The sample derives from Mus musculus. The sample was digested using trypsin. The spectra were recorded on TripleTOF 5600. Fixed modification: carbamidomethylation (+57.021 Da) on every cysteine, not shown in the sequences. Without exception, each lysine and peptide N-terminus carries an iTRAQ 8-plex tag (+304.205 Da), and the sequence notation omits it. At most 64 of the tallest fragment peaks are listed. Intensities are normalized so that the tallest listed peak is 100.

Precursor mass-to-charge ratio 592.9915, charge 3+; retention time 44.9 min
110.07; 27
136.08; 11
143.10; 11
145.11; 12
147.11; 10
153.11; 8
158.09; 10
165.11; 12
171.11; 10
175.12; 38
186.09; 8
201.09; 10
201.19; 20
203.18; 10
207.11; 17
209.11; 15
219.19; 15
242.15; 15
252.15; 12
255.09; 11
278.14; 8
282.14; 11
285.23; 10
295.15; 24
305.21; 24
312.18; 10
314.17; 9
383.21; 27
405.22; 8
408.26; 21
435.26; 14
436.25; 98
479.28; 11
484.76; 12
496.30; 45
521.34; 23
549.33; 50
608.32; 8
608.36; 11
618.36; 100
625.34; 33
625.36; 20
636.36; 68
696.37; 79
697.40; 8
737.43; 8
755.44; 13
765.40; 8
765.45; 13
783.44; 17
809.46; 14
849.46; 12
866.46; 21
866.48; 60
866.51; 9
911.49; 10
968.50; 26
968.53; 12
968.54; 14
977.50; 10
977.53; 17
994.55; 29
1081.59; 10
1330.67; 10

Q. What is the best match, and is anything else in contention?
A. MLSFQGLAELAHR, probability 0.99

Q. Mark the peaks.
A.
- 110.07: imm. H
- 158.09: y1-NH3
- 171.11: internal GL
- 175.12: y1
- 186.09: internal QG
- 242.15: internal GLA
- 295.15: y2-NH3
- 312.18: y2
- 383.21: y3
- 408.26: a1
- 436.25: b1
- 479.28: y4-NH3
- 496.30: y4
- 521.34: a2
- 549.33: b2
- 608.32: y5-NH3
- 608.36: a3
- 618.36: b3-H2O
- 625.34: y5
- 636.36: b3
- 696.37: y6
- 755.44: a4
- 783.44: b4
- 809.46: y7
- 849.46: y8-NH3
- 866.48: y8
- 911.49: b5
- 968.53: b6
- 977.50: y9-NH3
- 994.55: y9
- 1081.59: b7